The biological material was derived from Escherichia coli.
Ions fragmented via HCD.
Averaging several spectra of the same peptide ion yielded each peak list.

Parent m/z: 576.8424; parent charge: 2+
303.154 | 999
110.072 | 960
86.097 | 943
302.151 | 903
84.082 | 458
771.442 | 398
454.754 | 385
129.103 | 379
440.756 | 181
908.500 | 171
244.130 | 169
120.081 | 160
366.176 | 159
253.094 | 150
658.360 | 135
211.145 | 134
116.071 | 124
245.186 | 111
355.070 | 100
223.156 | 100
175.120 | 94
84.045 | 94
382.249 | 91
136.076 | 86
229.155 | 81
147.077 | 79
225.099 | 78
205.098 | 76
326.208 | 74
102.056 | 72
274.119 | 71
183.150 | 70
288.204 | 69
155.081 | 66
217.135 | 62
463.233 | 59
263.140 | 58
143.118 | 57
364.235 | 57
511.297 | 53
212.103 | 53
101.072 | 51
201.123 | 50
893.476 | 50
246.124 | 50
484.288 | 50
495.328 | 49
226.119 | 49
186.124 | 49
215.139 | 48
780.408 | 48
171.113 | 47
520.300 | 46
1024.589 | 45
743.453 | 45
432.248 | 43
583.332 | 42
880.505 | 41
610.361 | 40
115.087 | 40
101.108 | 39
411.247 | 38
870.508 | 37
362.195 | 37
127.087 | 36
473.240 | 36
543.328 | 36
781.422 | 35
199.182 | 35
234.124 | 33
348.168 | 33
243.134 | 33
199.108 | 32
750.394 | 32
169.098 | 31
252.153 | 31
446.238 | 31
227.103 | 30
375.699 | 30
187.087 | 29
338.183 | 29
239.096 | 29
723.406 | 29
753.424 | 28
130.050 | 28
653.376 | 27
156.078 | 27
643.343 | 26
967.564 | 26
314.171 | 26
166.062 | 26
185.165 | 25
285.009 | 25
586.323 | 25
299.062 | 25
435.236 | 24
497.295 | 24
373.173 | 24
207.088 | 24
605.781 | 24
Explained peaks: 110.072 = imm. H; 86.097 = imm. L/I; 302.151 = internal GPF; 84.082 = imm. K-17; 771.442 = b7; 454.754 = b8^2; 908.500 = b8; 120.081 = imm. F; 366.176 = internal DLH; 658.360 = b6; 245.186 = y2; 382.249 = y3; 364.235 = y3-18; 511.297 = b9^2; 484.288 = y8^2; 495.328 = y4; 186.124 = b2; 1024.589 = y9; 743.453 = a7; 880.505 = a8; 610.361 = y5; 101.108 = a1; 870.508 = y7; 473.240 = internal PFID; 543.328 = b5; 169.098 = b2-17; 446.238 = b8-17^2; 753.424 = b7-18; 967.564 = y8; 586.323 = internal PFIDL
First choice: KGPFIDLHLL - 99%
Modifications: none | Intensity explained: 52% | Bond coverage: 8 of 9 | Source protein: Small ribosomal subunit protein uS19 (rpsS, P0A7U3) | Protein positions: 7-16